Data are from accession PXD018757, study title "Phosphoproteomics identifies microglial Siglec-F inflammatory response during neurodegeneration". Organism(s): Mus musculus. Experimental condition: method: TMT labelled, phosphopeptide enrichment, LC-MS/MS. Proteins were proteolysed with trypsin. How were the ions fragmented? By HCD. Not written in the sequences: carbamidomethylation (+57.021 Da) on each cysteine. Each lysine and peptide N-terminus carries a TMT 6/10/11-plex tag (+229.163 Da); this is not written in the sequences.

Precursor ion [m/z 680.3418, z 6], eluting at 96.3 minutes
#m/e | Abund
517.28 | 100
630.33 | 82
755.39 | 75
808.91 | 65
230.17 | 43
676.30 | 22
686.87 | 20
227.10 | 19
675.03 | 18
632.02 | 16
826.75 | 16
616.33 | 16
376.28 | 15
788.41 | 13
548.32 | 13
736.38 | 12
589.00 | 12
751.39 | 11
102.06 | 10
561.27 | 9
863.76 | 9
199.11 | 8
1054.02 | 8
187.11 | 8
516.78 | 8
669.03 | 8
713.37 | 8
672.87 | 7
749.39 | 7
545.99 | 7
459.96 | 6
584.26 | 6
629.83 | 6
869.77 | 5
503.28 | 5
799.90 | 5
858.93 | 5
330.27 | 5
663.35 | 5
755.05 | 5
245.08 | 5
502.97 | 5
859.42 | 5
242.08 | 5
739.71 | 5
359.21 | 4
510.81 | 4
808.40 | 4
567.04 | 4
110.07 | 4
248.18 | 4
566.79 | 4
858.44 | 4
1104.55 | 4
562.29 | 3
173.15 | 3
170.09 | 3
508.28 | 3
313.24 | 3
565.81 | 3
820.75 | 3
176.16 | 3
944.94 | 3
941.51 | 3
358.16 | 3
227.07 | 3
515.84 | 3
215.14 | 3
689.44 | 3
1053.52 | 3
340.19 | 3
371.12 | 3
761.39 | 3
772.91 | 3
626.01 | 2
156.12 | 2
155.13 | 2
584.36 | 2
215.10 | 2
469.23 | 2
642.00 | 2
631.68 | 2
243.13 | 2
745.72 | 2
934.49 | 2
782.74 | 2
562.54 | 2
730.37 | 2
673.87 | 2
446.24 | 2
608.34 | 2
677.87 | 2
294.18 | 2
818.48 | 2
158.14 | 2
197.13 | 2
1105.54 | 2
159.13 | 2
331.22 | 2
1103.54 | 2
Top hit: ESDDKPEIEDVGS(ph)DEEEEEKKDGDK (0.99)
Calculated mass: 4075.9860 Da | Error: +5.2 ppm | Share of listed intensity explained: 64% | Bond coverage: 22 of 24 | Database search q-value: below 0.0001 | Measured neutral mass: 4076.007 Da
Identified fragments: 376.28 = y1, 548.32 = y3, 663.35 = y4, 510.81 = y5 2+, 689.44 = y6 2+, 459.96 = y6 3+, 502.97 = y7 3+, 818.48 = y8 2+, 545.99 = y8 3+, 589.00 = y9 3+, 632.02 = y10 3+, 675.03 = y11 3+, 713.37 = y12 3+, 859.42 = y16 3+, 359.21 = b1, 446.24 = b2, 561.27 = b3, 676.30 = b4, 517.28 = b5 2+, 565.81 = b6 2+, 630.33 = b7 2+, 686.87 = b8 2+, 751.39 = b9 2+, 808.91 = b10 2+, 858.44 = b11 2+, 508.28 = b5-H2O 2+, 677.87 = b8-H2O 2+, 799.90 = b10-H2O 2+, 331.22 = a1, 187.11 = DV-CO internal, 199.11 = PE-CO internal, 215.10 = DV internal, 215.14 = EI-CO internal, 227.07 = ED-H2O internal, 227.10 = PE internal, 243.13 = EI internal, 245.08 = ED internal, 340.19 = PEI internal, 358.16 = IED internal, 469.23 = PEIE internal, 584.26 = PEIED internal, 584.36 = KPE internal, 102.06 = Imm-E, 230.17 = tag ion